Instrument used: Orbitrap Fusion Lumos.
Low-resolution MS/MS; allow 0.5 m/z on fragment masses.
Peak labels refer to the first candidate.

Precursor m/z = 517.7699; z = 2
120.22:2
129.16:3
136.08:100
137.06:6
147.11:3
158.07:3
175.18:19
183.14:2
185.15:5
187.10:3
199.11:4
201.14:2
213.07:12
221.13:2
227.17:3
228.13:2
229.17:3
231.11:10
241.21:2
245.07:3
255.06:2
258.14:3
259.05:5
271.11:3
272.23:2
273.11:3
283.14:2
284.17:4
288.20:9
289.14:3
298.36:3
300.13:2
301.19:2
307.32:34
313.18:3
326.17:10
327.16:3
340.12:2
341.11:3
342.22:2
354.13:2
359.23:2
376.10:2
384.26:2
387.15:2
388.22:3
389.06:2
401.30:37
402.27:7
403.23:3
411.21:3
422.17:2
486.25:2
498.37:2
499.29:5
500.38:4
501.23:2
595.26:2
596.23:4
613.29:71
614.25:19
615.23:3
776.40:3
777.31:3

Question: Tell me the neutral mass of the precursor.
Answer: M = (m/z − 1.00728) × 2 = 1033.525 Da.

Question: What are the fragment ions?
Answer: 175.18: y1, 288.20: y2, 401.30: y3, 613.29: y5, 307.32: y5^2, 776.40: y6, 259.05: b2, 422.17: b3, 158.07: y1-17, 384.26: y3-17, 498.37: y4-18, 499.29: y4-17, 241.21: b2-18, 231.11: a2, 120.22: immonium F, 136.08: immonium Y, 402.27: y3+i, 614.25: y5+i

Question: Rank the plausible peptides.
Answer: (-17.03)-QFYPDLIR, 0.99

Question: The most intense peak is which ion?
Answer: At m/z 136.08: immonium Y, corresponding to the immonium ion of tyrosine.

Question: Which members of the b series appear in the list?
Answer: b2 and b3.

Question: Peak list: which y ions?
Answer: y1, y2, y3, y5 and y6.

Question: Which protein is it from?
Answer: Selenium-binding protein 2 (Selenbp2, Q63836), residues 412 to 419; it is shared, with other genes numbering 1.